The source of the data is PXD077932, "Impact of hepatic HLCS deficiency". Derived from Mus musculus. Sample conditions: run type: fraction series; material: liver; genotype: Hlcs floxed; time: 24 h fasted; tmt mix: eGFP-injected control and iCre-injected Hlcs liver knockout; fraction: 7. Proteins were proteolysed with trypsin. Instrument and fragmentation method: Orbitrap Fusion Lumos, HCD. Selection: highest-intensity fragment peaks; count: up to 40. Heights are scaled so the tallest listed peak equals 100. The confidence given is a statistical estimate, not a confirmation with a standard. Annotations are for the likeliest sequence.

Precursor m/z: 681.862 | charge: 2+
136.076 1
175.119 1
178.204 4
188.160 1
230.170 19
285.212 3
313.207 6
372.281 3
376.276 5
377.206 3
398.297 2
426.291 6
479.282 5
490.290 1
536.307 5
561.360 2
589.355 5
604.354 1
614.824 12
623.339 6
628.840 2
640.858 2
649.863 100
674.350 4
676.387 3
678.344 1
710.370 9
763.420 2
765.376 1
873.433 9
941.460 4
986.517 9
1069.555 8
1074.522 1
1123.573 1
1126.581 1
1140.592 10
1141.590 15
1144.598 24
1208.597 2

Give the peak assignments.
136.076 immonium Y | 230.170 tag ion | 376.276 y1 | 377.206 b1 | 426.291 b2-CH4SO | 490.290 b2 | 536.307 y2 | 589.355 b3-CH4SO | 623.339 y3 | 649.863 prec-CH4SO++ | 676.387 b4-CH4SO | 710.370 y4 | 763.420 b5-CH4SO | 873.433 y5 | 986.517 y6

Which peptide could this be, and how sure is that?
[TMT6plex]-M[Oxidation]LYSSC[Carbamidomethyl]K[TMT6plex]
P(correct): 99%